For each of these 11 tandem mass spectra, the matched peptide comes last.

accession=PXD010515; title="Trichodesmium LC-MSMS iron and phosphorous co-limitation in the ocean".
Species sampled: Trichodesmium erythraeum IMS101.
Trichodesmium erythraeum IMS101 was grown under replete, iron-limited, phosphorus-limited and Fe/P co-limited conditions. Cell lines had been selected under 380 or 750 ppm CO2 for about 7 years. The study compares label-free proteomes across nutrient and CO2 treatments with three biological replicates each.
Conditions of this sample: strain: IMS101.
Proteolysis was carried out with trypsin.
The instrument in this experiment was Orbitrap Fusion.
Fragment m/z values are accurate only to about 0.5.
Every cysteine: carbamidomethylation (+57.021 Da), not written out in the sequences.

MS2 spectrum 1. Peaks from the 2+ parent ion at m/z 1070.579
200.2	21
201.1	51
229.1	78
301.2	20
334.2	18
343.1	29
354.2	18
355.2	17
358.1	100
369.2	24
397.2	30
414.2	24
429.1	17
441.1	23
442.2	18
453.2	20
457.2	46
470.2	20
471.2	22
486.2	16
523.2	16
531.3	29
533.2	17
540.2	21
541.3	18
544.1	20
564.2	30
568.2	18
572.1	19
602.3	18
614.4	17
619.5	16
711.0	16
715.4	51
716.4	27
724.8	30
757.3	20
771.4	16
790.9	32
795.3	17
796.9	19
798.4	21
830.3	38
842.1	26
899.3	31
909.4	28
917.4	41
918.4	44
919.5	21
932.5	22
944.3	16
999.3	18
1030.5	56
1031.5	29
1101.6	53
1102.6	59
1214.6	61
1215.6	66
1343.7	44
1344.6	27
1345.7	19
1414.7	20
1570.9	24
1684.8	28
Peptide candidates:
1. DIEVINLELALSDLAQVER	secure
Molecular formula: C93H158N24O33
Calculated monoisotopic mass: 2139.1423 Da
Explained intensity: 44%
Backbone bonds with an ion: 13 of 18
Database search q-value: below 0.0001
Protein's organism: Trichodesmium erythraeum
Measured neutral mass: 2139.143 Da
Order taken from the database: D1-I2, N6-L7, Q16-R19
Assigned peaks:
a2 201.1
b2 229.1
b3 358.1
a4 429.1
b4 457.2
y4 531.3
y5 602.3
y6 715.4
y6 isotope 716.4
y7 830.3
b8-17 909.4
y8 917.4
y9 1030.5
y9 isotope 1031.5
y10 1101.6
y11 1214.6
y12 1343.7
y12 isotope 1344.6
y14 1570.9

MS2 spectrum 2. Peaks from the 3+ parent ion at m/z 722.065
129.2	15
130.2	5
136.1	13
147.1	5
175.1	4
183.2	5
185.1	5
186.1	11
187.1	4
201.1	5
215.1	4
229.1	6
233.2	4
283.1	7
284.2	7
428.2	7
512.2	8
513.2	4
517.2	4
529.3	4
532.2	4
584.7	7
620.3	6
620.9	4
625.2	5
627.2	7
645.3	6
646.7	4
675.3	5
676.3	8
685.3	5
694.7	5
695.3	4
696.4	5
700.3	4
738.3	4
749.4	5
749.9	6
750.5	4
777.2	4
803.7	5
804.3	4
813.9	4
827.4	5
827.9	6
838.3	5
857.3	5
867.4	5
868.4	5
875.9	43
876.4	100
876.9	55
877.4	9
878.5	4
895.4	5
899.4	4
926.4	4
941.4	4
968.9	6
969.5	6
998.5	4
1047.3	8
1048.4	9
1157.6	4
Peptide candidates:
1. LDGKPGVEEIIAGISQERPR	secure
Molecular formula: C93H158N28O31
Calculated monoisotopic mass: 2163.1648 Da
Explained intensity: 27%
Backbone bonds with an ion: 8 of 19
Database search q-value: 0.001
Protein's organism: Trichodesmium erythraeum
Measured neutral mass: 2163.173 Da
Order taken from the database: L1-D2, G3-K4, G6-V7, I10-S15, Q16-E17, R18-P19
Assigned peaks:
y1 175.1
a2 201.1
b2 229.1
y3 428.2
y11^2+ 620.3
y5 685.3
y13^2+ 749.4
y15^2+ 827.4
y16^2+ 876.4

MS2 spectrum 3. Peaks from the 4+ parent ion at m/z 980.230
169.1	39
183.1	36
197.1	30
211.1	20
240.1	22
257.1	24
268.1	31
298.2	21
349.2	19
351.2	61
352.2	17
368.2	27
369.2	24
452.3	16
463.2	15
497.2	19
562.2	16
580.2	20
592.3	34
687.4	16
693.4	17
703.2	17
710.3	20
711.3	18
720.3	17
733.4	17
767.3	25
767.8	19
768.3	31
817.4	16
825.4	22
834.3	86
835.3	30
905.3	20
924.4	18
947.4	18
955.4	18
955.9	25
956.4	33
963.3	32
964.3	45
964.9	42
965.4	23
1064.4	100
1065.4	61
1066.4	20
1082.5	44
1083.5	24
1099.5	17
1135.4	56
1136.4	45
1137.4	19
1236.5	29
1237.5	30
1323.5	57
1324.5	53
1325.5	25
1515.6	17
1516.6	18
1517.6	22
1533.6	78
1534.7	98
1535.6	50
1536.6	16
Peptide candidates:
1. QQGVTTLNKEPANTSSSTTPVATAPISTATENQENSSR	probable
Molecular formula: C159H265N49O66
Calculated monoisotopic mass: 3916.8886 Da
Explained intensity: 50%
Backbone bonds with an ion: 13 of 37
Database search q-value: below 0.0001
Protein's organism: Trichodesmium erythraeum
Measured neutral mass: 3916.891 Da
Order taken from the database: G3-E10, P11-A24, P25-I26, S36-R38
Assigned peaks:
b2-17 240.1
b2 257.1
y3 349.2
y4 463.2
b5-17 497.2
y5 592.3
y6-17 703.2
b7-18 710.3
y6 720.3
y14^2+ 767.3
y7-17 817.4
b8-17 825.4
y7 834.3
y7 isotope 835.3
y8 963.3
y9 1064.4
y9 isotope 1065.4
b10-17 1082.5
b10-17 isotope 1083.5
b10 1099.5
y10 1135.4
y10 isotope 1136.4
y11 1236.5
y12 1323.5
y12 isotope 1324.5
y14-18 1515.6
y14-17 1516.6
y14 1533.6

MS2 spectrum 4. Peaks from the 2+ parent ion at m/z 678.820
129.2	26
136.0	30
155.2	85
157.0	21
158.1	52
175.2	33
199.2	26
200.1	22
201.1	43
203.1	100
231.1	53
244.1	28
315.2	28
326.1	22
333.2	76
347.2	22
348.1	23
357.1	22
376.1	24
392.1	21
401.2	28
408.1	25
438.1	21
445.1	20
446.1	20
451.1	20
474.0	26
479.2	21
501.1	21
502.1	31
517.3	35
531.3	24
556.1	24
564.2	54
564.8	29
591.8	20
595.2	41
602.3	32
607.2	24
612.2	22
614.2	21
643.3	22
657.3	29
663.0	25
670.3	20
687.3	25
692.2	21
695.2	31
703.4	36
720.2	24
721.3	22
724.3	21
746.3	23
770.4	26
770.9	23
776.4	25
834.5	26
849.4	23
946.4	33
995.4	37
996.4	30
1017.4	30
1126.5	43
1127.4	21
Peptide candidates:
1. VMMDGVEYVWK	secure
Molecular formula: C62H93N13O17S2
Calculated monoisotopic mass: 1355.6254 Da
Explained intensity: 27%
Backbone bonds with an ion: 5 of 10
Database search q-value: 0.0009
Protein's organism: Trichodesmium erythraeum
Measured neutral mass: 1355.625 Da
Order taken from the database: V1-M2, D4-V6, Y8-V9, W10-K11
Assigned peaks:
y1-18 129.2
immonium Y 136.0
a2 203.1
b2 231.1
y2-18 315.2
y2 333.2
y9^2+ 564.2
y4 595.2
y5 724.3
y8 995.4
y9 1126.5
y9 isotope 1127.4

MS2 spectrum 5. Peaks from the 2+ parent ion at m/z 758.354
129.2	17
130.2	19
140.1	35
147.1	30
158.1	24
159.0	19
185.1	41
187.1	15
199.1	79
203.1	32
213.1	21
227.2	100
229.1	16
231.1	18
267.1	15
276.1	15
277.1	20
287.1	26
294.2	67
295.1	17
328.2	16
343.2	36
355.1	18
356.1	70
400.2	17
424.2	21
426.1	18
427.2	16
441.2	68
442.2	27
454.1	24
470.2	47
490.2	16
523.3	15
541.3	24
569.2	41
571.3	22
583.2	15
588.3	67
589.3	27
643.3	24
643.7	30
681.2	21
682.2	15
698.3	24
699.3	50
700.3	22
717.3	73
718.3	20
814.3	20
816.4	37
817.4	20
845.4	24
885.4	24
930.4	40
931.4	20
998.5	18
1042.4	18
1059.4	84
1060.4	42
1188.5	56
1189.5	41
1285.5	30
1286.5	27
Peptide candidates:
1. ETPEENVEFFFK	secure
Molecular formula: C71H98N14O23
Calculated monoisotopic mass: 1514.6929 Da
Explained intensity: 52%
Backbone bonds with an ion: 10 of 11
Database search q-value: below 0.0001
Protein's organism: Trichodesmium erythraeum
Measured neutral mass: 1514.693 Da
Order taken from the database: E1-T2
Assigned peaks:
y1 147.1
a2 203.1
b2-18 213.1
b2 231.1
y2-18 276.1
y2-17 277.1
y2 294.2
b3 328.2
y3-17 424.2
y3 441.2
y3 isotope 442.2
y4-17 571.3
y4 588.3
y4 isotope 589.3
y10^2+ 643.7
y5-18 699.3
y5 717.3
y5 isotope 718.3
y6 816.4
y6 isotope 817.4
y7 930.4
y7 isotope 931.4
y8-17 1042.4
y8 1059.4
y8 isotope 1060.4
y9 1188.5
y9 isotope 1189.5
y10 1285.5
y10 isotope 1286.5

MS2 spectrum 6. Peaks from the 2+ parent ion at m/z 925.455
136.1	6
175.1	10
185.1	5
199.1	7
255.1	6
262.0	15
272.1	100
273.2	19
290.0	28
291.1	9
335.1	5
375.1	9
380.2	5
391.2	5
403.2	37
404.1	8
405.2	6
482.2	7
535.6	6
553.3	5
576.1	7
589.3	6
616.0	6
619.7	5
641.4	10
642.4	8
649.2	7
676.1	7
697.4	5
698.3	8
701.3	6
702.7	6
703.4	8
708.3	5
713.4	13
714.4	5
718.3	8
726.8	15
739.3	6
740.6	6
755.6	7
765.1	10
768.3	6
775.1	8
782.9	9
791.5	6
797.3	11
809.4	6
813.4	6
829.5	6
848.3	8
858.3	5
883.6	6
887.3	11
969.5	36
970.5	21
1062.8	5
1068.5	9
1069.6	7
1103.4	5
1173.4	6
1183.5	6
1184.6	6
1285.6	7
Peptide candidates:
1. CEIYTDVPGILTTDPR	secure
Molecular formula: C80H128N20O28S
Calculated monoisotopic mass: 1848.8928 Da
Explained intensity: 48%
Backbone bonds with an ion: 8 of 15
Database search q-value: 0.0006
Protein's organism: Trichodesmium erythraeum
Measured neutral mass: 1848.895 Da
Order taken from the database: C1-E2, Y4-T5, P8-L11, T12-D14
Assigned peaks:
immonium Y 136.1
y1 175.1
y2-17 255.1
a2 262.0
y2 272.1
b2 290.0
a3 375.1
b3 403.2
b3 isotope 404.1
y5 589.3
b5-18 649.2
y9 969.5
y9 isotope 970.5
y10 1068.5
y10 isotope 1069.6
y11 1183.5

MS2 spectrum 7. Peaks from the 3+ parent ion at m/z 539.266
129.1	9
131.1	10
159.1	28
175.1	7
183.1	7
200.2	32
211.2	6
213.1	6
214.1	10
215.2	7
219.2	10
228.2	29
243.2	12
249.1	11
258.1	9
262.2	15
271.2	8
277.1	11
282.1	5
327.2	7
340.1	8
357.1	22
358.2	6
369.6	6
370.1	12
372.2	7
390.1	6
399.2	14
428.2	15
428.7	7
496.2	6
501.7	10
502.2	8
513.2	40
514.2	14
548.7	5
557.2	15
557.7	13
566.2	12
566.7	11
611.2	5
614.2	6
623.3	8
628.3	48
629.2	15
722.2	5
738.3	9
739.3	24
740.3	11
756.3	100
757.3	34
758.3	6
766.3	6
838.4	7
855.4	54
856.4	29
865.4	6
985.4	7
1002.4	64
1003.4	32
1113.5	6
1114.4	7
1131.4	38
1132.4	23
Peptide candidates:
1. TGVNLEFVQDNHSR	secure
Molecular formula: C68H106N22O24
Calculated monoisotopic mass: 1614.7750 Da
Explained intensity: 75%
Backbone bonds with an ion: 12 of 13
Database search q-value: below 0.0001
Protein's organism: Trichodesmium erythraeum
Measured neutral mass: 1614.776 Da
Order taken from the database: T1-G2
Assigned peaks:
a2 131.1
b2 159.1
y1 175.1
y3^2+ 200.2
b5^2+ 243.2
b3 258.1
y2 262.2
b4 372.2
y3 399.2
y7^2+ 428.2
y4-17 496.2
y8^2+ 501.7
y4 513.2
y4 isotope 514.2
y9-18^2+ 557.2
y9^2+ 566.2
y5-17 611.2
b6 614.2
y10^2+ 623.3
y5 628.3
y5 isotope 629.2
y6-18 738.3
y6-17 739.3
y6-17 isotope 740.3
y6 756.3
y6 isotope 757.3
y7-17 838.4
y7 855.4
y7 isotope 856.4
y8-17 985.4
y8 1002.4
y8 isotope 1003.4
y9-18 1113.5
y9-17 1114.4
y9 1131.4
y9 isotope 1132.4

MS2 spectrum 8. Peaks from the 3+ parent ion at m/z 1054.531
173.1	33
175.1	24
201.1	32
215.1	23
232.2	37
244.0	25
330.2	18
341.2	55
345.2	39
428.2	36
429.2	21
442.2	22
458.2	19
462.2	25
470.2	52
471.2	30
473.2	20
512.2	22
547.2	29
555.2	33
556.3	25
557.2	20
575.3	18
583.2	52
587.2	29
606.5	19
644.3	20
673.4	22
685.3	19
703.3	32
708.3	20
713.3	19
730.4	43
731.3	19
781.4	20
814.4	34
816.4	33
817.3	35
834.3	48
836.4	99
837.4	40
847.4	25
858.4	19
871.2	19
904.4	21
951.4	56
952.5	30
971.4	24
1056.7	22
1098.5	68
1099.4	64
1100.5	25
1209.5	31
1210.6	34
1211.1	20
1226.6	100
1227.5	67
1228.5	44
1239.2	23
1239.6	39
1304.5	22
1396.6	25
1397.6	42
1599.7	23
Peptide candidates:
1. TGTSVQFLPDQEIFTTGIQFDYNTIIGR	probable
Molecular formula: C143H217N35O46
Calculated monoisotopic mass: 3160.5717 Da
Explained intensity: 38%
Backbone bonds with an ion: 11 of 27
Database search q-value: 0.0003
Protein's organism: Trichodesmium erythraeum
Measured neutral mass: 3160.571 Da
Order taken from the database: T1-L8, P9-T16, G17-I18, N23-T24
Assigned peaks:
y3^2+ 173.1
y1 175.1
y2-17 215.1
y2 232.2
y3 345.2
b5-18 428.2
y4 458.2
y6 673.4
b8-18 816.4
b8 834.3
y7 836.4
y7 isotope 837.4
y8 951.4
y8 isotope 952.5
y9 1098.5
y10 1226.6
y10 isotope 1227.5
y12 1396.6

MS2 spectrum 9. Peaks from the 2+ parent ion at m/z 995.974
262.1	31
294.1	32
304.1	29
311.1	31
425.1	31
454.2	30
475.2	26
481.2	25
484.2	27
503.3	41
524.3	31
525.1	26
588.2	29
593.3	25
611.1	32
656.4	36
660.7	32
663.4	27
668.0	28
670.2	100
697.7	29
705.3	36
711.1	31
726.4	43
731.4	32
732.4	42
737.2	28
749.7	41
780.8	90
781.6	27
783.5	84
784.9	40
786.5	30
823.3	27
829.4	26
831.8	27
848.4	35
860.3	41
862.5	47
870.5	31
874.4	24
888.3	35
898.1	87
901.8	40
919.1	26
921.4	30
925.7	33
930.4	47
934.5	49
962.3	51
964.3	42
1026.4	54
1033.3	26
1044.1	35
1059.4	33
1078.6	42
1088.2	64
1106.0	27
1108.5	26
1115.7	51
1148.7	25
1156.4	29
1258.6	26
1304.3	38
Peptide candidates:
1. EQVEM(ox)SNNIAQDIQLDK	probable
Molecular formula: C81H135N23O33S
Calculated monoisotopic mass: 1989.9313 Da
Explained intensity: 6%
Backbone bonds with an ion: 4 of 16
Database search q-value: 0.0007
Protein's organism: Trichodesmium erythraeum
Measured neutral mass: 1989.933 Da
Order taken from the database: E1-I9, A10-Q11, D12-I13, Q14-L15, D16-K17
Assigned peaks:
y2 262.1
y4 503.3
y6 731.4
y8 930.4

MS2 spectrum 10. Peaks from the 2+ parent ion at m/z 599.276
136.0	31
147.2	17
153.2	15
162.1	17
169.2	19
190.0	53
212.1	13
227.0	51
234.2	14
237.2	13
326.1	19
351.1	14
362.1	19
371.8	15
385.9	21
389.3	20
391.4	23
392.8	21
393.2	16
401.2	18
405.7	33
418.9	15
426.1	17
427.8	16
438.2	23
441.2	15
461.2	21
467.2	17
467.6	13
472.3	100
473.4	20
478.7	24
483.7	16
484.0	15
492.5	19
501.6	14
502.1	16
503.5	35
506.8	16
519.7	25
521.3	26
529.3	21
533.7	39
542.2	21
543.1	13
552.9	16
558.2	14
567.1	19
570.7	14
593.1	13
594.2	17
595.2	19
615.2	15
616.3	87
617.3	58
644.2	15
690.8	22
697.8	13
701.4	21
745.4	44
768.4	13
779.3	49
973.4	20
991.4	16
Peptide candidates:
1. (ac)-M(ox)QTYGSPEVK	secure
Molecular formula: C51H80N12O19S
Calculated monoisotopic mass: 1196.5383 Da
Explained intensity: 29%
Backbone bonds with an ion: 5 of 9
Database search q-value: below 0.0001
Protein's organism: Trichodesmium erythraeum
Measured neutral mass: 1196.537 Da
Order taken from the database: Q2-T3, G5-S6, P7-V9
Assigned peaks:
immonium Y 136.0
y1 147.2
a1 162.1
b1 190.0
b3-18 401.2
y4 472.3
y4 isotope 473.4
y5-17 542.2
y6 616.3
y7 779.3
y9-17 991.4

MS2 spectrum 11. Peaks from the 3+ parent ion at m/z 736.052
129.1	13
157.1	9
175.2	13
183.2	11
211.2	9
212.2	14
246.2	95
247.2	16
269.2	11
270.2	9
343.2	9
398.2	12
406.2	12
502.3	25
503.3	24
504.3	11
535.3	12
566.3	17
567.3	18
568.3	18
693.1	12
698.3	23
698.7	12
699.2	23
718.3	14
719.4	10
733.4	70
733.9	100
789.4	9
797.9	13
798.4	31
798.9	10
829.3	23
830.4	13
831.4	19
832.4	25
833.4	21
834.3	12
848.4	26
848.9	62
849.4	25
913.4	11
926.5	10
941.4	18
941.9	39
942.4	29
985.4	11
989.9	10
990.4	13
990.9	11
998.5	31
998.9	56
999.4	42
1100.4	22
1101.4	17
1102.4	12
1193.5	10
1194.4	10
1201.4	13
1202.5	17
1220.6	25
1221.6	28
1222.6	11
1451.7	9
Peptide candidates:
1. LPNGETEPVVQVSELRPDAR	probable
Molecular formula: C94H156N28O33
Calculated monoisotopic mass: 2205.1390 Da
Explained intensity: 35%
Backbone bonds with an ion: 9 of 19
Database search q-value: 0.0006
Protein's organism: Trichodesmium erythraeum
Measured neutral mass: 2205.134 Da
Order taken from the database: P8-D18
Assigned peaks:
y1-18 157.1
y1 175.2
a2 183.2
b2 211.2
y2 246.2
y3-18 343.2
y15^3+ 566.3
y19^3+ 698.7
y13^2+ 733.9
y14^2+ 798.4
y15^2+ 848.9
y16^2+ 913.4
y8-17 926.5
y17^2+ 941.9
y18^2+ 998.9